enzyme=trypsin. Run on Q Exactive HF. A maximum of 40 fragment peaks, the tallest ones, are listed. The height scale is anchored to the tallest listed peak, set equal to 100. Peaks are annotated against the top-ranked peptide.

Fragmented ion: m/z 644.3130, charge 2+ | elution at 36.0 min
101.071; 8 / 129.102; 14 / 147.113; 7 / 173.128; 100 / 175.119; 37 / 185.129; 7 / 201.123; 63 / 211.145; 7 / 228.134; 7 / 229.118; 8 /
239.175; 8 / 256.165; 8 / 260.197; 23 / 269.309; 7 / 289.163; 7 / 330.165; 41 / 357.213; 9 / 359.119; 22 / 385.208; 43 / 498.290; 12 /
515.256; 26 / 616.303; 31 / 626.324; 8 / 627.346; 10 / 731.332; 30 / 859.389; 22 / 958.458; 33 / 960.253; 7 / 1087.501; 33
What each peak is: y1 +R 175.12 | y2 +N 289.16 | y4 +PE 515.26 | y5 +T 616.30 | y6 +D 731.33 | y7 +Q 859.39 | y8 +V 958.46 | y9 +E 1087.50 | b2 +TV 201.12 | b3 +E 330.17 | a2 173.13 | VQ internal 228.13 | VE internal 229.12 | immonium Q 101.07
Ranking:
#1 TVEVQDTPENR, 99%
Elemental formula: C52H86N16O22
Matched intensity: 70%
Bonds covered: 8 of 10
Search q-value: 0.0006
Specificity: one end was not made by the enzyme
Order not fixed by the main ion series: T1-V2, P8-E9